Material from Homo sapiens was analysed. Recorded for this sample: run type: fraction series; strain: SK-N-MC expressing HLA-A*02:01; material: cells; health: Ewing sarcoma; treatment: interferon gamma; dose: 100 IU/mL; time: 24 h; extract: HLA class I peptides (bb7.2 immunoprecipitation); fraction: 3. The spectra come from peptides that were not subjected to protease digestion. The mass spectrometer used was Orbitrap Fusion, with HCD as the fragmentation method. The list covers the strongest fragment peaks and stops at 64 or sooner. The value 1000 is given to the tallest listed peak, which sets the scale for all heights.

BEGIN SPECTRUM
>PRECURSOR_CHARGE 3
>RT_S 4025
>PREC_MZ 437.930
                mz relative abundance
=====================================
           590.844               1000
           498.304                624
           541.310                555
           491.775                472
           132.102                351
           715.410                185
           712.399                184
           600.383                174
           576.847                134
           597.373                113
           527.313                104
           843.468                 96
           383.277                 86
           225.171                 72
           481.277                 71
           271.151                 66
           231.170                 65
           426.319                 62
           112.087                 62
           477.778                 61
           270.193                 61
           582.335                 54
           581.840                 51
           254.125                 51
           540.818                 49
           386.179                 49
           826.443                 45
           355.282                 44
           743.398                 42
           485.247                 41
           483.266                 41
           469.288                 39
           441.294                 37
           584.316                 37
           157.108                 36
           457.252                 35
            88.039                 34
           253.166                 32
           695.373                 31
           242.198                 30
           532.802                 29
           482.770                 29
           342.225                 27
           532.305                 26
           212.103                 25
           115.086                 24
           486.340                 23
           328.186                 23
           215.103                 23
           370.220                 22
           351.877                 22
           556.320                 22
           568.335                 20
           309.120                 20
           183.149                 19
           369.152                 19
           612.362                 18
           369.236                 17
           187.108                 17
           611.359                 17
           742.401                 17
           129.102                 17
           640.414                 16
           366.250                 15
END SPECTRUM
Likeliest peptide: RLLDVDNRVVL (confidence 99%)
Modified residues: none | Molecular formula: C57H102N18O17 | Intensity explained: 81% | Bonds covered: 9 of 10 | Precursor neutral mass: 1310.768 Da | Order not shown by the fragments: R1-L2
Identified fragments:
132.102	y1
231.170	y2
486.340	y4
600.383	y5
715.410	y6
270.193	b2
383.277	b3
498.304	b4
597.373	b5
712.399	b6
826.443	b7
491.775	b8++
541.310	b9++
590.844	b10++
253.166	b2-NH3
366.250	b3-NH3
481.277	b4-NH3
695.373	b6-NH3
482.770	b8-H2O++
483.266	b8-NH3++
532.305	b9-H2O++
532.802	b9-NH3++
581.840	b10-H2O++
582.335	b10-NH3++
242.198	a2
355.282	a3
187.108	internal-DV-CO
215.103	internal-DV
271.151	internal-NR
328.186	internal-LDV
370.220	internal-NRV
386.179	internal-DNR
469.288	internal-NRVV
485.247	internal-VDNR
88.039	immonium D
112.087	immonium R-NH3